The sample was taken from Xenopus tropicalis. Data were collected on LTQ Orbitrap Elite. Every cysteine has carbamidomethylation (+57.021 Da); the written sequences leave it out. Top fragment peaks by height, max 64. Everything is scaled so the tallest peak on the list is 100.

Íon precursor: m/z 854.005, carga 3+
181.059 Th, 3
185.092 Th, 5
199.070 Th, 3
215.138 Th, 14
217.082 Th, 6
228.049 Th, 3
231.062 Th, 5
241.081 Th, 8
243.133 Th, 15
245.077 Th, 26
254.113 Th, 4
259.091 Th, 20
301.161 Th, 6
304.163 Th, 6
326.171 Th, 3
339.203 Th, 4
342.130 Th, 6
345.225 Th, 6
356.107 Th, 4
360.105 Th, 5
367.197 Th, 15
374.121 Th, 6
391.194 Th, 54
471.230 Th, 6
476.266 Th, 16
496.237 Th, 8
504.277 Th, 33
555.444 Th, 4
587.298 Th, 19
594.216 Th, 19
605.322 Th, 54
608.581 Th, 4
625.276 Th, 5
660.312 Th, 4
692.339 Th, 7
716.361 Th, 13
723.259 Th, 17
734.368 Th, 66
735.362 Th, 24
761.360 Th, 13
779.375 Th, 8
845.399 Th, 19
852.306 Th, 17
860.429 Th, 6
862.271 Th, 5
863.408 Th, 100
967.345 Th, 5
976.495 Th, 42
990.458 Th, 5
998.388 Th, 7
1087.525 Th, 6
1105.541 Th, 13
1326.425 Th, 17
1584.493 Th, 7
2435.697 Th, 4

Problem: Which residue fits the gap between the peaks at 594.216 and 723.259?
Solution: Taking the difference yields 129.043, in agreement with glutamate (E), residue mass 129.043.

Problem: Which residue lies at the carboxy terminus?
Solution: R (arginine).

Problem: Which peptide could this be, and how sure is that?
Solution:
* SPS[Phospho]IEEEDEDDEELEETLSER	0.85
* S[Phospho]PSIEEEDEDDEELEETLSER	0.15
Positional isomers that this scan does not fully resolve.

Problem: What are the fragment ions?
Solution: 304.163 [y(2)] | 391.194 [y(3)] | 504.277 [y(4)] | 605.322 [y(5)] | 734.368 [y(6)] | 863.408 [y(7)] | 976.495 [y(8)] | 1105.541 [y(9)] | 185.092 [b(2)] | 594.216 [b(5)] | 723.259 [b(6)] | 852.306 [b(7)] | 1326.425 [b(11)] | 1584.493 [b(13)] | 716.361 [y(6)-H2O] | 845.399 [y(7)-H2O] | 1087.525 [y(9)-H2O] | 254.113 [b(3)-H3PO4] | 367.197 [b(4)-H3PO4] | 496.237 [b(5)-H3PO4] | 625.276 [b(6)-H3PO4] | 998.388 [b(9)-H3PO4] | 199.070 [internal SE-H2O] | 215.138 [internal TL] | 217.082 [internal SE] | 231.062 [internal DD] | 241.081 [internal EE-H2O] | 243.133 [internal IE] | 245.077 [internal ED] | 259.091 [internal EE] | 356.107 [internal EED-H2O] | 360.105 [internal DED] | 374.121 [internal EED] | 735.362 [y(6) M+1]

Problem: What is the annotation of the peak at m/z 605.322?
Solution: That's y(5) at m/z 605.322, in other words the last 5 residues (TLSER), charge 1+.